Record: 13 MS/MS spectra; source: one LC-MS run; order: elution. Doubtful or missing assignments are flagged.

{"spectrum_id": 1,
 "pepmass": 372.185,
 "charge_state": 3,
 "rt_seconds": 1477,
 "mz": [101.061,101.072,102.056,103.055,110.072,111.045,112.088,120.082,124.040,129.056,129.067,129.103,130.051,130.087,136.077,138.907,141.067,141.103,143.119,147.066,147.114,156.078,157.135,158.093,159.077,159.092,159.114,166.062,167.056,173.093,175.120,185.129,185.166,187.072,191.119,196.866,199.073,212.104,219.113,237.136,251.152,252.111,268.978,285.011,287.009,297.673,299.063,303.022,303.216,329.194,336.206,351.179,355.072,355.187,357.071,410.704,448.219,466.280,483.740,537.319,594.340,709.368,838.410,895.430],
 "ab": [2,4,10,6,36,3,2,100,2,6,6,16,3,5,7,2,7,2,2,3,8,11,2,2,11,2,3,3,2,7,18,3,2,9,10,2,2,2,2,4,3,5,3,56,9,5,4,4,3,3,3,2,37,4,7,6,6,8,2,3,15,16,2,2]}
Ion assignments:
* 175.120 = y1
* 303.216 = y2
* 466.280 = y3
* 537.319 = y4
* 594.340 = y5
* 297.673 = y5(2+)
* 709.368 = y6
* 355.187 = y6(2+)
* 838.410 = y7
* 895.430 = y8
* 448.219 = y8(2+)
* 483.740 = y9(2+)
* 219.113 = b2
* 158.093 = y1-NH3
* 410.704 = y7-H2O(2+)
* 191.119 = a2
* 102.056 = imm(E)
* 112.088 = imm(R-NH3)
* 120.082 = imm(F)
* 136.077 = imm(Y)
Candidates:
1) FAGEDGAYKR via the M+1 peak, 99%
Modified residues: none

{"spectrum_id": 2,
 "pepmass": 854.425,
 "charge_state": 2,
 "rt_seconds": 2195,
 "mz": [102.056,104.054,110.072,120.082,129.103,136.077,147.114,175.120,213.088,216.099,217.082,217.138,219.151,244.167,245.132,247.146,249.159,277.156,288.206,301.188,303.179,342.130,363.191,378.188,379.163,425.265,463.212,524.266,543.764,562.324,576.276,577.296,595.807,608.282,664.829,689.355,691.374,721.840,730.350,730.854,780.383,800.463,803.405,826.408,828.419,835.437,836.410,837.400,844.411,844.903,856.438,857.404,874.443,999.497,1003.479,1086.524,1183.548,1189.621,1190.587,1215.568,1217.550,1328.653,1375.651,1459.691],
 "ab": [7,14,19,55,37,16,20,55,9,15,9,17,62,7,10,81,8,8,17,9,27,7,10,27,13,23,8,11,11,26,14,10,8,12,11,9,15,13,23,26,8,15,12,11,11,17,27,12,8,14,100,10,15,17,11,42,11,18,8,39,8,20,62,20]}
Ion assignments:
* 175.120 = y1
* 288.206 = y2
* 425.265 = y3
* 562.324 = y4
* 691.374 = y5
* 828.419 = y6
* 999.497 = y8
* 1086.524 = y9
* 543.764 = y9(2+)
* 1215.568 = y10
* 608.282 = y10(2+)
* 1328.653 = y11
* 664.829 = y11(2+)
* 1459.691 = y12
* 730.350 = y12(2+)
* 247.146 = b2
* 378.188 = b3
* 721.840 = y12-NH3(2+)
* 219.151 = a2
* 844.411 = parent-H2O(2+)
* 844.903 = parent-NH3(2+)
* 217.082 = int. ES
* 217.138 = int. ML-CO
* 245.132 = int. ML
* 102.056 = imm(E)
* 104.054 = imm(M)
* 110.072 = imm(H)
* 120.082 = imm(F)
* 730.854 = y12(2+) iso1
Candidates:
1) FVMLESGNHEHHLR via the M+2 peak, 99%
Modified residues: none

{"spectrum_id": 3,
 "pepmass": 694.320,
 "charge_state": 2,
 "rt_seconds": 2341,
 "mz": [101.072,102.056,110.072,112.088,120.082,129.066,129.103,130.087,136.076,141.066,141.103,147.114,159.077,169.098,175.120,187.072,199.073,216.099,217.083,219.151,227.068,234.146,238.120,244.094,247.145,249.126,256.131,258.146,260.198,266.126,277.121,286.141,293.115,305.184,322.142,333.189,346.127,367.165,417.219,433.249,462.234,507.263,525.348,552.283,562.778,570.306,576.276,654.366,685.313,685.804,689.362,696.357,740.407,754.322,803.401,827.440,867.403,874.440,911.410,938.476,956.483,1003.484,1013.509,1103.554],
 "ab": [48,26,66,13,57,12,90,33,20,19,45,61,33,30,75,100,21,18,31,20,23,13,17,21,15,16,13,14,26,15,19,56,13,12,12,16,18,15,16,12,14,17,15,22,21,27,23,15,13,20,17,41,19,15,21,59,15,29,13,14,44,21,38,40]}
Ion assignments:
* 147.114 = y1
* 260.198 = y2
* 654.366 = y5
* 1013.509 = y8
* 507.263 = y8(2+)
* 129.103 = y1-H2O
* 130.087 = y1-NH3
* 562.778 = y9-H2O(2+)
* 227.068 = b2-H2O
* 102.056 = a1
* 217.083 = a2
* 346.127 = a3
* 754.322 = int. PFDHQE
* 101.072 = imm(Q)
* 110.072 = imm(H)
* 120.082 = imm(F)
Candidates:
1) EDQ[+0.9840]PFDHQEIK via the M+1 peak, 30%
2) EDQPFDHQEIK via the M+2 peak, 15%

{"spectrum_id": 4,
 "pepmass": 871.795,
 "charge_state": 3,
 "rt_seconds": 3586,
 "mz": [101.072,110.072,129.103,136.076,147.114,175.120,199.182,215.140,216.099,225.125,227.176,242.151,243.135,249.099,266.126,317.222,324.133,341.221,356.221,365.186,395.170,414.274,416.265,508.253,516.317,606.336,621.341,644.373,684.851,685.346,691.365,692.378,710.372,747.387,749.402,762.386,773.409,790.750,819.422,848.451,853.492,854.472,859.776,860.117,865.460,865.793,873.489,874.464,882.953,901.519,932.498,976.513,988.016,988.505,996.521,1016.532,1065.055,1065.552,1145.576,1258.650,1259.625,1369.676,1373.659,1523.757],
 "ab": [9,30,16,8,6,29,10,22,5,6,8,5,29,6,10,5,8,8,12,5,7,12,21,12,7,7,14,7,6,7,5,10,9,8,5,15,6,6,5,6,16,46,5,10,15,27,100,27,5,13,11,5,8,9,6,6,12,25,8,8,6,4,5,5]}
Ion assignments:
* 175.120 = y1
* 416.265 = y3
* 644.373 = y5
* 773.409 = y6
* 901.519 = y7
* 1016.532 = y8
* 1258.650 = y10
* 1523.757 = y12
* 762.386 = y12(2+)
* 882.953 = y14(2+)
* 932.498 = y15(2+)
* 996.521 = y16(2+)
* 1065.055 = y17(2+)
* 790.750 = y19(3+)
* 243.135 = b2
* 356.221 = b3
* 621.341 = b5
* 749.402 = b6
* 848.451 = b7
* 976.513 = b8
* 1369.676 = y11-NH3
* 684.851 = y11-H2O(2+)
* 685.346 = y11-NH3(2+)
* 988.016 = y16-NH3(2+)
* 225.125 = b2-H2O
* 215.140 = a2
* 865.460 = parent-H2O(3+)
* 865.793 = parent-NH3(3+)
* 199.182 = int. LL-CO
* 227.176 = int. LL
* 242.151 = int. LQ
* 266.126 = int. QH
* 341.221 = int. VQI
* 101.072 = imm(Q)
* 110.072 = imm(H)
* 1065.552 = y17(2+) iso1
Candidates:
1) ELLQHQVQIHQNQDKELDQLR via the M+1 peak, 99%
Modified residues: none

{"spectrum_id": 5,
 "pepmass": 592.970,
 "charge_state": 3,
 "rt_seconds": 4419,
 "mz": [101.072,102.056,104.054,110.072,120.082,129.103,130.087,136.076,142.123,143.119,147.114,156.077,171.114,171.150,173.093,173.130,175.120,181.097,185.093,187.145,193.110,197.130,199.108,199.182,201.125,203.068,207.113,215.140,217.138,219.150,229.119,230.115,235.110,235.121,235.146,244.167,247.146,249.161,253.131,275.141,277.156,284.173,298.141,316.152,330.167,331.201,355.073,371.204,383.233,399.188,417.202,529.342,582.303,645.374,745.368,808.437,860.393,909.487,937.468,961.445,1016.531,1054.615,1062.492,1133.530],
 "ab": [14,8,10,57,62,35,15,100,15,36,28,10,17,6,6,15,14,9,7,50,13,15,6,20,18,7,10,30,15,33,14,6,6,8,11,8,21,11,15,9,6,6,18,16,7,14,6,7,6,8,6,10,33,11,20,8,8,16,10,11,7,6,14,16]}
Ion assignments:
* 147.114 = y1
* 284.173 = y2
* 371.204 = y3
* 582.303 = y5
* 745.368 = y6
* 860.393 = y7
* 961.445 = y8
* 1062.492 = y9
* 1133.530 = y10
* 215.140 = b2
* 129.103 = y1-H2O
* 130.087 = y1-NH3
* 197.130 = b2-H2O
* 187.145 = a2
* 298.141 = int. LDS-H2O
* 316.152 = int. LDS
* 330.167 = int. TLD
* 417.202 = int. TLDS
* 110.072 = imm(H)
* 136.076 = imm(Y)
Candidates:
1) ITLDSIATTDYPNSHK via the M+1 peak, 99%
Modified residues: none

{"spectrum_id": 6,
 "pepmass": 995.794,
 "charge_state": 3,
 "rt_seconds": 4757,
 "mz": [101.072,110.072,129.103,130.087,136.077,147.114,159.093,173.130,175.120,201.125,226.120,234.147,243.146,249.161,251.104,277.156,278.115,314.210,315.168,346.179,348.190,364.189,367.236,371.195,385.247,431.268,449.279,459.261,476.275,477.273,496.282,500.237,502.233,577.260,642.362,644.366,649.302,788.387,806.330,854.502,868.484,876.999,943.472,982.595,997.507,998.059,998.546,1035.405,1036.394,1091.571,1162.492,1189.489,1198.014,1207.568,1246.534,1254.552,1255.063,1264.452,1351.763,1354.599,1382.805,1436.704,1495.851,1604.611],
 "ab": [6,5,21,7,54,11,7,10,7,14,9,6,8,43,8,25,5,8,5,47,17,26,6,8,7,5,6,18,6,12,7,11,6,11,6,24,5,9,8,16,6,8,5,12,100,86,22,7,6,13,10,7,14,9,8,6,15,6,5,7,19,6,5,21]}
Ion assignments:
* 147.114 = y1
* 234.147 = y2
* 348.190 = y3
* 577.260 = y5
* 806.330 = y7
* 1035.405 = y9
* 1604.611 = y14
* 1162.492 = y20(2+)
* 1198.014 = y21(2+)
* 1254.552 = y22(2+)
* 1354.599 = y24(2+)
* 277.156 = b2
* 364.189 = b3
* 477.273 = b4
* 129.103 = y1-H2O
* 130.087 = y1-NH3
* 1189.489 = y21-NH3(2+)
* 346.179 = b3-H2O
* 459.261 = b4-H2O
* 249.161 = a2
* 449.279 = a4
* 314.210 = int. SII
* 315.168 = int. NSL
* 385.247 = int. SIIA
* 136.077 = imm(Y)
* 1255.063 = y22(2+) iso1
Candidates:
1) IYSIIAYNSLNKPNENDNDNDNDNSK via the M+1 peak, 99%
Modified residues: none

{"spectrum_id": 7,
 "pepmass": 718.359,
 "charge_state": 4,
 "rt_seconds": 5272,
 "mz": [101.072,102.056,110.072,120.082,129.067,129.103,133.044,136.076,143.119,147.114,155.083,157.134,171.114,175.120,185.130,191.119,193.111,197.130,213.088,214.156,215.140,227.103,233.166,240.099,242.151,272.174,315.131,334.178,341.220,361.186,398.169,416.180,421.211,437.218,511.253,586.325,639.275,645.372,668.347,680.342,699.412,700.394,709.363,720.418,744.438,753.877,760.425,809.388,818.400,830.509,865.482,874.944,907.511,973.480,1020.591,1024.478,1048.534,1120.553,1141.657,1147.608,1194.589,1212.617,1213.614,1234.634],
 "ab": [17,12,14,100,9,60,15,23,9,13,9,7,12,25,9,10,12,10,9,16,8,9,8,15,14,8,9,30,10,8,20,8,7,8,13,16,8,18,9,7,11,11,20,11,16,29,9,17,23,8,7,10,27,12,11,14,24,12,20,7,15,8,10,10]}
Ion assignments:
* 175.120 = y1
* 1048.534 = y9
* 1147.608 = y10
* 1234.634 = y11
* 668.347 = y12(2+)
* 753.877 = y14(2+)
* 818.400 = y15(2+)
* 874.944 = y16(2+)
* 586.325 = b6
* 699.412 = b7
* 973.480 = b10
* 1120.553 = b11
* 809.388 = b16-NH3(2+)
* 341.220 = int. IIGG
* 102.056 = imm(E)
* 120.082 = imm(F)
* 133.044 = imm(C(cam))
Candidates:
1) KEGGTIIGGC[+57.0215]FLEGNTSVSEDKELTAR via the M+2 peak, 90%
Modified residues: carbamidomethylation on C10

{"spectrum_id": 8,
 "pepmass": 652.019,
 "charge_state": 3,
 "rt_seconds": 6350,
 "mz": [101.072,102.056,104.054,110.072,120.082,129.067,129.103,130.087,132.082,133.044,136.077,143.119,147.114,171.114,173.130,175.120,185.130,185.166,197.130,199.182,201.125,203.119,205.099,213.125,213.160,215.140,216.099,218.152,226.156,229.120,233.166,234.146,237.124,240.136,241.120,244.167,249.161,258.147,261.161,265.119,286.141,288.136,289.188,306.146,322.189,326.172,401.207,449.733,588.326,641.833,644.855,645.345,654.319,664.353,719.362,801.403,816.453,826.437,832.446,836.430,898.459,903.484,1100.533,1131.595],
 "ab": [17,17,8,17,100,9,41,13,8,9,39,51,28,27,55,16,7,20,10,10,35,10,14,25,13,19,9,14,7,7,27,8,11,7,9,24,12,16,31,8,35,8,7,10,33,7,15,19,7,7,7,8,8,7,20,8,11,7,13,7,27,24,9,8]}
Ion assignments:
* 175.120 = y1
* 322.189 = y2
* 801.403 = y6
* 401.207 = y6(2+)
* 898.459 = y7
* 449.733 = y7(2+)
* 645.345 = parent-NH3(3+)
* 102.056 = imm(E)
* 110.072 = imm(H)
* 120.082 = imm(F)
Candidates:
1) AFIGEKLFFPHNLDFR via the M+3 peak, 60%

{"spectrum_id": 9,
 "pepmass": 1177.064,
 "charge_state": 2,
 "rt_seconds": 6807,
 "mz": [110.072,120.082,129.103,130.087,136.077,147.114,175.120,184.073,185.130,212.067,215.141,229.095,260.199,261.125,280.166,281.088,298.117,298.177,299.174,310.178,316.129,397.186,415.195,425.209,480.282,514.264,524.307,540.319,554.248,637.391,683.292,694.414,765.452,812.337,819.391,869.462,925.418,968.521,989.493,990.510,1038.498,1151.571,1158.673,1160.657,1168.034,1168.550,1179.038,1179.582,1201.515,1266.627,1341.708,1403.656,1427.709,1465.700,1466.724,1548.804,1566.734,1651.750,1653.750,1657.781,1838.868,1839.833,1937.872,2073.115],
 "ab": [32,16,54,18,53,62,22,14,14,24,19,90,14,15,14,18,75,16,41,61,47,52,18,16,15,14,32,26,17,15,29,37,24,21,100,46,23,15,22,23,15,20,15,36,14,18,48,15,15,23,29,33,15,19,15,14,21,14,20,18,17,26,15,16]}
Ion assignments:
* 147.114 = y1
* 310.178 = y2
* 425.209 = y3
* 554.248 = y4
* 683.292 = y5
* 812.337 = y6
* 925.418 = y7
* 1038.498 = y8
* 1151.571 = y9
* 1266.627 = y10
* 1403.656 = y11
* 1566.734 = y12
* 819.391 = y13(2+)
* 1838.868 = y15
* 229.095 = b2
* 316.129 = b3
* 415.195 = b4
* 514.264 = b5
* 1201.515 = b11
* 1427.709 = b13
* 129.103 = y1-H2O
* 130.087 = y1-NH3
* 212.067 = b2-NH3
* 298.117 = b3-H2O
* 397.186 = b4-H2O
* 1168.034 = parent-NH3(2+)
* 110.072 = imm(H)
* 136.077 = imm(Y)
Candidates:
1) NNSVVNSAYHDLLIEEEDYK via the M+1 peak, 99%
Modified residues: none

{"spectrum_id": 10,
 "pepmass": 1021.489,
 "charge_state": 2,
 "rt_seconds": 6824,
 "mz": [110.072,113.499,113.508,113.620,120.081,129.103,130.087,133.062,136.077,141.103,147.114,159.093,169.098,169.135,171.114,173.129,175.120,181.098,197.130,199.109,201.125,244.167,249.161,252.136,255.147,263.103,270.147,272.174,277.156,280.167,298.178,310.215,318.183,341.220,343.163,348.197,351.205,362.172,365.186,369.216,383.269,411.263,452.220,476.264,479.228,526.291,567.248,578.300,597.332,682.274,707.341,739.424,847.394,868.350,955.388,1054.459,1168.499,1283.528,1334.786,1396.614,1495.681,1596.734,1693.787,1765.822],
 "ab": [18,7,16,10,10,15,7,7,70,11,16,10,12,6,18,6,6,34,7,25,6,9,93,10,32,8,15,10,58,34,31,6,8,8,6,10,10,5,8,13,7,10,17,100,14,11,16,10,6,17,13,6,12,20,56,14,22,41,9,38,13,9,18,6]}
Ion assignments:
* 147.114 = y1
* 365.186 = y3
* 452.220 = y4
* 567.248 = y5
* 682.274 = y6
* 868.350 = y7
* 955.388 = y8
* 1054.459 = y9
* 1168.499 = y10
* 1283.528 = y11
* 1396.614 = y12
* 1495.681 = y13
* 1596.734 = y14
* 1693.787 = y15
* 847.394 = y15(2+)
* 277.156 = b2
* 348.197 = b3
* 129.103 = y1-H2O
* 130.087 = y1-NH3
* 249.161 = a2
* 141.103 = int. AP-CO
* 169.098 = int. AP
* 171.114 = int. PT-CO
* 173.129 = int. TV-CO
* 181.098 = int. PT-H2O
* 199.109 = int. PT
* 201.125 = int. TV
* 252.136 = int. APT-H2O
* 270.147 = int. APT
* 280.167 = int. PTV-H2O
* 298.178 = int. PTV
* 343.163 = int. IDN
* 369.216 = int. APTV
* 411.263 = int. PTVI
* 526.291 = int. PTVID
* 136.077 = imm(Y)
* 159.093 = imm(W)
Candidates:
1) YIAPTVIDNVSWDDSSMK via the M+1 peak, 99%
Modified residues: none

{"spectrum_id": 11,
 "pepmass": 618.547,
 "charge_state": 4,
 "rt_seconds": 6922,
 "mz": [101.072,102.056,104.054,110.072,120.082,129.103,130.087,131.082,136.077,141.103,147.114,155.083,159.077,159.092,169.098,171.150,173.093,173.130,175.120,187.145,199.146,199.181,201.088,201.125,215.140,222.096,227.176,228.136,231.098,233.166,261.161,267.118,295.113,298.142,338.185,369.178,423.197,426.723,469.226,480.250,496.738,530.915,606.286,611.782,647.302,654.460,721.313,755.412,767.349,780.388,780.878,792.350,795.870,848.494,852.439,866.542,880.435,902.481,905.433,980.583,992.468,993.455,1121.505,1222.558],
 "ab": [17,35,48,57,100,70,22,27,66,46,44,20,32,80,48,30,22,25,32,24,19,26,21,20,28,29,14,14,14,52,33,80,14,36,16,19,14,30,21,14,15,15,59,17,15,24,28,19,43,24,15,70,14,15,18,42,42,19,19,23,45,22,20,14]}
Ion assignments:
* 175.120 = y1
* 338.185 = y2
* 469.226 = y3
* 606.286 = y4
* 721.313 = y5
* 792.350 = y6
* 905.433 = y7
* 992.468 = y8
* 496.738 = y8(2+)
* 1121.505 = y9
* 1222.558 = y10
* 611.782 = y10(2+)
* 647.302 = y11(2+)
* 795.870 = y14(2+)
* 530.915 = y14(3+)
* 159.077 = b2
* 767.349 = b7
* 880.435 = b8
* 131.082 = a2
* 852.439 = a8
* 298.142 = int. PAE
* 369.178 = int. PAEA
* 102.056 = imm(E)
* 104.054 = imm(M)
* 110.072 = imm(H)
* 136.077 = imm(Y)
* 159.092 = imm(W)
Candidates:
1) TGWLDHGIPAEATESIADHMYR via the M+1 peak, 99%
Modified residues: none

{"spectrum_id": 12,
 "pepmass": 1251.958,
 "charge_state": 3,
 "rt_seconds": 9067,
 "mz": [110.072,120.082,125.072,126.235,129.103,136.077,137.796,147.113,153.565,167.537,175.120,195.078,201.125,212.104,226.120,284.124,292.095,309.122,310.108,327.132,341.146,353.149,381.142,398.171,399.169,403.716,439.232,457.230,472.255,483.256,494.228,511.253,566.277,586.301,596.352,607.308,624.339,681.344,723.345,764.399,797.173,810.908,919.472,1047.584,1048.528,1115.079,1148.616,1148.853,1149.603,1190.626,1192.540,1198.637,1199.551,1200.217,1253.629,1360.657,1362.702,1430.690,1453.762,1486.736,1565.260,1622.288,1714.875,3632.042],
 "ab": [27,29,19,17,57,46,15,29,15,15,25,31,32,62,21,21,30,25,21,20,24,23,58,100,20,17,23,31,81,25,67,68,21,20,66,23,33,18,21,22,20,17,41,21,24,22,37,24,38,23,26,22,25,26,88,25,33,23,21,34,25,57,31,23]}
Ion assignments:
* 147.113 = y1
* 472.255 = y4
* 586.301 = y5
* 723.345 = y6
* 919.472 = y8
* 1047.584 = y9
* 1148.616 = y10
* 1362.702 = y12
* 1565.260 = y28(2+)
* 212.104 = b2
* 327.132 = b3
* 398.171 = b4
* 511.253 = b5
* 624.339 = b6
* 681.344 = b7
* 129.103 = y1-H2O
* 195.078 = b2-NH3
* 309.122 = b3-H2O
* 310.108 = b3-NH3
* 381.142 = b4-NH3
* 494.228 = b5-NH3
* 607.308 = b6-NH3
* 764.399 = b8-H2O
* 483.256 = a5
* 284.124 = int. PDA
* 110.072 = imm(H)
* 120.082 = imm(F)
* 136.077 = imm(Y)
Candidates:
1) NPDALLGTIYDSDIENNVEGLFVDTKPVHNPNNK via the M+1 peak, 50%
2) NPDALLGTIYDSDIENN[+0.9840]VEGLFVDTKPVHNPNNK, 20%
3) NPDALLGTIYDSDIEN[+0.9840]NVEGLFVDTKPVHNPNNK, 20%

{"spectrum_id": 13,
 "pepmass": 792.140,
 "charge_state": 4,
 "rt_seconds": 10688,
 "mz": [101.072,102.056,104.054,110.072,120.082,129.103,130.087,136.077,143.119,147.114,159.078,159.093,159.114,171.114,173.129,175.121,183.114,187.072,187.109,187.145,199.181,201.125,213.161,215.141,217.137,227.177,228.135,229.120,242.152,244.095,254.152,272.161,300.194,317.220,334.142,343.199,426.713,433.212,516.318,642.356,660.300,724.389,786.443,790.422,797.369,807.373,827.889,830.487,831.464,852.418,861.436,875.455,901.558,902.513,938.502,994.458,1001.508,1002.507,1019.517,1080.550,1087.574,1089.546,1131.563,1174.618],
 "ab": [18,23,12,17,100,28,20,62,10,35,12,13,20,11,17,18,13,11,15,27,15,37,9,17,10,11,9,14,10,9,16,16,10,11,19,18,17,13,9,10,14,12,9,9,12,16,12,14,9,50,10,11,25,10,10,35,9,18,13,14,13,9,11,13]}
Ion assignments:
* 147.114 = y1
* 852.418 = y8
* 426.713 = y8(2+)
* 187.072 = b2
* 334.142 = b3
* 433.212 = b4
* 827.889 = b16(2+)
* 994.458 = b19(2+)
* 129.103 = y1-H2O
* 130.087 = y1-NH3
* 159.078 = a2
* 242.152 = int. LGA
* 101.072 = imm(Q)
* 102.056 = imm(E)
* 110.072 = imm(H)
* 120.082 = imm(F)
* 136.077 = imm(Y)
Candidates:
1) DAFVVYQGHHGDLGASFADVILPGSAYTEK via the M+1 peak, 60%

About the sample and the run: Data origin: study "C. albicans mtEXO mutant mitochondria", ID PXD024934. Organism: Candida albicans. Isolated mitochondria; filter-aided sample preparation with trypsin digestion on 30 kDa spin filters; LC-MS/MS on an LTQ Orbitrap Elite. The sample: material: isolated mitochondria; extract: FASP trypsin digest. The protein sample was treated with trypsin for digestion. The fragmentation method was HCD, and the measurements were made on LTQ Orbitrap Elite.